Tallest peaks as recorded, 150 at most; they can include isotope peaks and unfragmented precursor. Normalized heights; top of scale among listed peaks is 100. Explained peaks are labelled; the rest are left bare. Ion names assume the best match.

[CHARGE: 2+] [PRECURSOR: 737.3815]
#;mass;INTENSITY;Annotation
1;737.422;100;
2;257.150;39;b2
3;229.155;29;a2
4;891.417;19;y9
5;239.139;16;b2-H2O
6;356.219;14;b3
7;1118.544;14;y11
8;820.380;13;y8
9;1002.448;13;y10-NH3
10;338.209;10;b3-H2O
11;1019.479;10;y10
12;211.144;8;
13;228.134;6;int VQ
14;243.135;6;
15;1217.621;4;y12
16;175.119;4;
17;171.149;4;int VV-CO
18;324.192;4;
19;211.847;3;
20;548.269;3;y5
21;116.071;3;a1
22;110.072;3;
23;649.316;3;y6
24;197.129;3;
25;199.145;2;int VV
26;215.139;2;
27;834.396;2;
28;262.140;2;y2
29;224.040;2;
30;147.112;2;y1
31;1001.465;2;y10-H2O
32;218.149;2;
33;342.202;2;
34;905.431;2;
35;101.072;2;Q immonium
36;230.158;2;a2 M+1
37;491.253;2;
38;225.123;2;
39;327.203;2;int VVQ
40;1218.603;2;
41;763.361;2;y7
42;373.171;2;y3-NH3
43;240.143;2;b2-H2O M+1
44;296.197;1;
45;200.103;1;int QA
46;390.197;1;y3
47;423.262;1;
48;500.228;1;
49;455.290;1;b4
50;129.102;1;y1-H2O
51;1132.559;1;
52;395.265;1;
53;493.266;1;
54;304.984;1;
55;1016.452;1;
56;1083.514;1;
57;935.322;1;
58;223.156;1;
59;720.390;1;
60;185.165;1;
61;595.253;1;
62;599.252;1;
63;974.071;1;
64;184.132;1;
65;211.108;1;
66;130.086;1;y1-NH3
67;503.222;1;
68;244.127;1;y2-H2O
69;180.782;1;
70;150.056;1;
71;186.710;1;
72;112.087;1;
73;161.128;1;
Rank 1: E[Methyl]LVVQAGNTGTQDK (0.90)
Mods: methylation on E1 | Precursor mass error: +0.9 ppm | Explained intensity: 57% | Cleavages seen: 11 of 13 | Organism: Bacillus subtilis | Neutral mass: 1472.748 Da | Residues the ladder does not order: E1-L2, G10-T11

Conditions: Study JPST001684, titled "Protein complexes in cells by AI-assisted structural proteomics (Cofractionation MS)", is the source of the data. Source species: Bacillus subtilis subsp. subtilis str. 168. Proteolysis was carried out with trypsin. The mass spectrometer used for acquisition was Q Exactive.